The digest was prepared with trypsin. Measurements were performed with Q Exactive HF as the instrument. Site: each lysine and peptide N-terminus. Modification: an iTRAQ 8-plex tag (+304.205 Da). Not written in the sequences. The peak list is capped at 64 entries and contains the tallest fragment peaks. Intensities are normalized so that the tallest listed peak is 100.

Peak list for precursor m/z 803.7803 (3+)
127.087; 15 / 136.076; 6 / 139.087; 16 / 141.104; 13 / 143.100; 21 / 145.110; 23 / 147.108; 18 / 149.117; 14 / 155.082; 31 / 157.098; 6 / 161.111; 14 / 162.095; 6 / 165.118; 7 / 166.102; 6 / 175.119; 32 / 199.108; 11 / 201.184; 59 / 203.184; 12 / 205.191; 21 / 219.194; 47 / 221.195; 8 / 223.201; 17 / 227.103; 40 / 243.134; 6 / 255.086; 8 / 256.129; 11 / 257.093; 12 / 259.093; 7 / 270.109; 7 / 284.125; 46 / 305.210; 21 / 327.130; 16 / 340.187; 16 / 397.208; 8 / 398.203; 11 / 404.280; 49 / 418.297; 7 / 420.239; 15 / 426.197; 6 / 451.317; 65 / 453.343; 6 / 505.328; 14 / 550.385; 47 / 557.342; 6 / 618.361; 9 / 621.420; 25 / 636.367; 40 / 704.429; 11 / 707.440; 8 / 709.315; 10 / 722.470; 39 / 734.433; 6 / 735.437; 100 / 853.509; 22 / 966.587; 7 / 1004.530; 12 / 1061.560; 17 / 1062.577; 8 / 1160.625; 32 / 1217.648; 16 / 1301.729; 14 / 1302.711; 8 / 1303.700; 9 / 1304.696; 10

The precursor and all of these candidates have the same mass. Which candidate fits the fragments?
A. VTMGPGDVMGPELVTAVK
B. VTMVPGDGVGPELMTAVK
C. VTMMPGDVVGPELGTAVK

B, that is, VTMVPGDGVGPELMTAVK. Matched fragment ions of the b and y series: 8 for A, 14 for B and 7 for C.

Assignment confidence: high
Assigned peaks: 735.437 = b4+; 451.317 = y1+; 404.280 = b1+; 550.385 = y2+; 284.125 = internal GPE; 227.103 = internal PE; 636.367 = b3+; 722.470 = y4+; 1160.625 = b9+; 155.082 = internal PG; 621.420 = y3+; 853.509 = y5+; 305.210 = intact tag; 1061.560 = b8+; 340.187 = internal PEL; 1217.648 = b10+; 327.130 = internal PGDG; 127.087 = internal PG-CO; 505.328 = b2+; 1004.530 = b7+; 199.108 = internal PE-CO; 618.361 = b3-H2O+; 397.208 = internal GPEL; 707.440 = a4+; 270.109 = internal PGD; 966.587 = y6+; 157.098 = internal GV; 426.197 = internal PGDGV; 243.134 = internal EL